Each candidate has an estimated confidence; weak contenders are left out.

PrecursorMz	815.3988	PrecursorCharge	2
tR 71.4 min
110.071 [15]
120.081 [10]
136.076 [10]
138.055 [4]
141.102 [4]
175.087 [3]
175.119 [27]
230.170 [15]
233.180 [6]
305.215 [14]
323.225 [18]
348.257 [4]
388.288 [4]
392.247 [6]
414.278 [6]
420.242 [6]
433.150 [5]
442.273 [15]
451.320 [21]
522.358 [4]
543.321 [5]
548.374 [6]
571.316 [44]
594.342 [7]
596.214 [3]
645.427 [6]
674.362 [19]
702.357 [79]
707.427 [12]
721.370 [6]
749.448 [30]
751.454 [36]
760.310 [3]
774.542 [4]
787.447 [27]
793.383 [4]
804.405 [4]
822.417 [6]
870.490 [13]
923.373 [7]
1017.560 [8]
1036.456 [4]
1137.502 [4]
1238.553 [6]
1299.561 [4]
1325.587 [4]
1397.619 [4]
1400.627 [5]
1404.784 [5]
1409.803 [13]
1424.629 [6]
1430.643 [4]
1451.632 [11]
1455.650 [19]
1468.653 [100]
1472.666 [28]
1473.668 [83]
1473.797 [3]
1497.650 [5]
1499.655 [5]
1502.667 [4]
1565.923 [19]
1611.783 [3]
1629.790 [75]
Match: [TMTpro]-STTIYFYC[Carbamidomethyl]DR
Probability correct: 99%
Close rivals: none
Calculated monoisotopic mass: 1628.7829 Da
Precursor mass error: +0.1 ppm
Matched intensity: 23%
Residues whose order the peaks leave open: Y7-D9
Fragment assignments:
prec 1629.790
y1 175.119
intact tag 305.215
b5 870.490
b4 707.427
imm(F) 120.081
imm(Y) 136.076
b6 1017.560
y6 923.373
b3 594.342
b1 392.247
y9 1238.553
y3-NH3 433.150
y7 1036.456
y8 1137.502
y5 760.310
y4-NH3 596.214

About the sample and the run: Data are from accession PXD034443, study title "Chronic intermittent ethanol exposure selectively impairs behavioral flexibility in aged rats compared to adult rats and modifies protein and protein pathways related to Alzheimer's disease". Sample species: Rattus norvegicus. Recorded for this sample: material: hippocampus; time: young adult (8 weeks old at start); tmt mix: ethanol gavage and water gavage rats; fraction: 4. Cleaved with trypsin. The data come from Q Exactive HF.